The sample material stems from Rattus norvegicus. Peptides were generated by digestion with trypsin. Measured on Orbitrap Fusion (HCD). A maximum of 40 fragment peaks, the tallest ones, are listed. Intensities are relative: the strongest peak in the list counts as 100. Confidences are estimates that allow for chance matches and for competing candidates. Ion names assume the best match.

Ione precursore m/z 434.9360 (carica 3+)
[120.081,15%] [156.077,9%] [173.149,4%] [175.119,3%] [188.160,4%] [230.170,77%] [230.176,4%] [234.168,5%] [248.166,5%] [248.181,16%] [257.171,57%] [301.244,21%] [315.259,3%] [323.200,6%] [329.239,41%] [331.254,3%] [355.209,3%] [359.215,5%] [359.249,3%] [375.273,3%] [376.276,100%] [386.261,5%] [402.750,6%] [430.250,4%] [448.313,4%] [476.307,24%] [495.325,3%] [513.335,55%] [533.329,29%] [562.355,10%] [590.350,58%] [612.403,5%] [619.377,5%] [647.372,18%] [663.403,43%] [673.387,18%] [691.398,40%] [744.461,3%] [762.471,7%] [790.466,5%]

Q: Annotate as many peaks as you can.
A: 120.08 = immonium F; 230.17 = intact tag; 257.17 = y2++; 301.24 = a1; 329.24 = b1; 359.25 = y1-NH3; 376.28 = y1; 448.31 = a2; 476.31 = b2; 495.33 = y2-H2O; 513.34 = y2; 533.33 = b3; 562.36 = a4; 590.35 = b4; 612.40 = y3; 663.40 = a5; 673.39 = b5-H2O; 691.40 = b5; 762.47 = a6; 790.47 = b6

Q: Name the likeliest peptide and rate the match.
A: (tmt)-VFGGTVHK(tmt) (confidence 0.99)